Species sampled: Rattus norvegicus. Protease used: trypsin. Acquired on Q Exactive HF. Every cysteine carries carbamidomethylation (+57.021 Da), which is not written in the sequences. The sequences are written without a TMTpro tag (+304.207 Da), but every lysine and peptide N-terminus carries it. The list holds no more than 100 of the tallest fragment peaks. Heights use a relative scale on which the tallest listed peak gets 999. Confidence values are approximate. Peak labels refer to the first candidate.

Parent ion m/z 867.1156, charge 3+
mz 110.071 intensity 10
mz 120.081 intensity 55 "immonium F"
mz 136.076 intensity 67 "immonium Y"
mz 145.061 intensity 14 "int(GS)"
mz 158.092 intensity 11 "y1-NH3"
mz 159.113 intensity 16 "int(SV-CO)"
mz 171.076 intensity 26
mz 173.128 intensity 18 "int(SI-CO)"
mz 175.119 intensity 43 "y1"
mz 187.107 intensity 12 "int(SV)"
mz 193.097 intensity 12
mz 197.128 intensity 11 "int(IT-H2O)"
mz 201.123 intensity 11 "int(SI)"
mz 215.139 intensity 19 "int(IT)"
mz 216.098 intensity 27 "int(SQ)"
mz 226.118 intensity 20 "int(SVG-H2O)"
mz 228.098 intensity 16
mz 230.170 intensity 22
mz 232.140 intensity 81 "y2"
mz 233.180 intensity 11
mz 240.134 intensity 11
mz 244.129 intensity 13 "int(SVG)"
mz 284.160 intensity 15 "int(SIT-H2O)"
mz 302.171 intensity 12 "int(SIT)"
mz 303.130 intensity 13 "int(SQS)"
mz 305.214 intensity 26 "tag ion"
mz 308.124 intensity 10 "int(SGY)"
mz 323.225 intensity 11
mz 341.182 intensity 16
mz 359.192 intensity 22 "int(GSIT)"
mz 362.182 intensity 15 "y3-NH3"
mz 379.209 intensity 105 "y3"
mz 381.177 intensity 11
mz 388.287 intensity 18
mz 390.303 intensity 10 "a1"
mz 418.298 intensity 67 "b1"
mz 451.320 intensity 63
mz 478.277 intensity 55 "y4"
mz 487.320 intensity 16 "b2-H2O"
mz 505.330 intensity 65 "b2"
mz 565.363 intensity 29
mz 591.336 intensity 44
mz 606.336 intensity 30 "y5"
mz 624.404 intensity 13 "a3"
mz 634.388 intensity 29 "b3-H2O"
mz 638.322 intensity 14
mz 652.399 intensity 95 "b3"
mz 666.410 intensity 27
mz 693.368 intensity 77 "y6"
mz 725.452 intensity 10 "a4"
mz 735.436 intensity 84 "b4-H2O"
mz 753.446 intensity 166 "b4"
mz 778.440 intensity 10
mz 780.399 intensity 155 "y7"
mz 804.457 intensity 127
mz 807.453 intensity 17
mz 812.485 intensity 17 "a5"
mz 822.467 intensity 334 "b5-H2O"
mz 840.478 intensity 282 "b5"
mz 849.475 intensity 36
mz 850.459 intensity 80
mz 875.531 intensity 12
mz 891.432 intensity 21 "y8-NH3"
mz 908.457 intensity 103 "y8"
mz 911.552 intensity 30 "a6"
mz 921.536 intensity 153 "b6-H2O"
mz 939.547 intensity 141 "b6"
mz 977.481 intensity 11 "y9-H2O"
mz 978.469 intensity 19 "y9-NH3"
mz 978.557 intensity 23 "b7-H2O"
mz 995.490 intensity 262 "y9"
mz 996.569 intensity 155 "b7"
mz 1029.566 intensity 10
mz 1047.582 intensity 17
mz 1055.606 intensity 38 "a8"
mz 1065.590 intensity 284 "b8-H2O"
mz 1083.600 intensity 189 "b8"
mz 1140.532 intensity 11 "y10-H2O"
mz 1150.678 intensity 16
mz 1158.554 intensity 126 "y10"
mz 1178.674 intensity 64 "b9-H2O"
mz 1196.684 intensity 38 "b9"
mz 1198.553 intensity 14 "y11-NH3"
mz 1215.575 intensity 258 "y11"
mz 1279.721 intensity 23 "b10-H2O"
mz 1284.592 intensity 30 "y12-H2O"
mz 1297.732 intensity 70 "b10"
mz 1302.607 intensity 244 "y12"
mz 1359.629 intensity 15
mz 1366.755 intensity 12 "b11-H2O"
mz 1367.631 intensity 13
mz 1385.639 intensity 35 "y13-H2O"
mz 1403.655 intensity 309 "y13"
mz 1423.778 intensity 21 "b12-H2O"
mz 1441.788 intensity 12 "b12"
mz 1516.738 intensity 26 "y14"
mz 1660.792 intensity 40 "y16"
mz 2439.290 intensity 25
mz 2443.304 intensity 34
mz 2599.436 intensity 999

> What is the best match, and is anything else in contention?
{"LSFTSVGSITSGYSQSSQVFGR": 0.99}

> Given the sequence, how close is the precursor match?
The mass error is 0.0 ppm, as the calculated m/z is 867.1156.

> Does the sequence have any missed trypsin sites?
None were missed.

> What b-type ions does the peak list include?
b1, b2, b3, b4, b5, b6, b7, b8, b9, b10 and b12.

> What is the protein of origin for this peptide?
Neurofilament light polypeptide (Nefl, P19527), residues 401 to 422.